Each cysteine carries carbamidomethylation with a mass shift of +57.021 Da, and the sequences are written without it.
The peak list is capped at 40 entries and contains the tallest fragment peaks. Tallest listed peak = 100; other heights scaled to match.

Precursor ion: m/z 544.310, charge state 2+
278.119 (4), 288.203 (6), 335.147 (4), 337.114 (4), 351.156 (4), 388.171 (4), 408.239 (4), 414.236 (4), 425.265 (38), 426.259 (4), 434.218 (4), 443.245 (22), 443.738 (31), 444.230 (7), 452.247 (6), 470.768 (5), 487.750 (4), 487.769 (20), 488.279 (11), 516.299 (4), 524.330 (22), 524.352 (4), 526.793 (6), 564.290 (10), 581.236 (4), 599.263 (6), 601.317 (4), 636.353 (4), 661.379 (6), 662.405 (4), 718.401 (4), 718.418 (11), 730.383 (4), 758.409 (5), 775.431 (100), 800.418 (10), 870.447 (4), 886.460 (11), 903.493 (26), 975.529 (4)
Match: LAQGGHVHIR, 99%
Modifications: none
Chemical formula: C47H78N18O12
Calculated monoisotopic mass: 1086.6047 Da
Explained intensity: 70%
Bonds covered: 8 of 9
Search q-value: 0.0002
Neutral mass: 1086.605 Da
Residues the ladder does not order: I9-R10
Peak assignments:
278.119 4 unknown
288.203 6 y2
335.147 4 unknown
337.114 4 unknown
351.156 4 unknown
388.171 4 unknown
408.239 4 y3-NH3
414.236 4 unknown
425.265 38 y3
426.259 4 unknown
434.218 4 unknown
443.245 22 unknown
443.738 31 y8-NH3++
444.230 7 unknown
452.247 6 y8++
470.768 5 unknown
487.750 4 unknown
487.769 20 y9++
488.279 11 unknown
516.299 4 unknown
524.330 22 y4
524.352 4 unknown
526.793 6 unknown
564.290 10 b6
581.236 4 unknown
599.263 6 unknown
601.317 4 unknown
636.353 4 unknown
661.379 6 y5
662.405 4 unknown
718.401 4 unknown
718.418 11 y6
730.383 4 unknown
758.409 5 y7-NH3
775.431 100 y7
800.418 10 b8
870.447 4 unknown
886.460 11 y8-NH3
903.493 26 y8
975.529 4 unknown

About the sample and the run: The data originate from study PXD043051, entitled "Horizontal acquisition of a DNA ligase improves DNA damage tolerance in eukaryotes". organism=Adineta vaga. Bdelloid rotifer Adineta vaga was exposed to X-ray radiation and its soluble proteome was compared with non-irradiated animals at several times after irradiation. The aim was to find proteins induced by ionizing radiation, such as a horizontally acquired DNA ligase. Sample conditions: material: whole animal soluble protein extract. enzyme=trypsin. Which instrument? timsTOF Pro.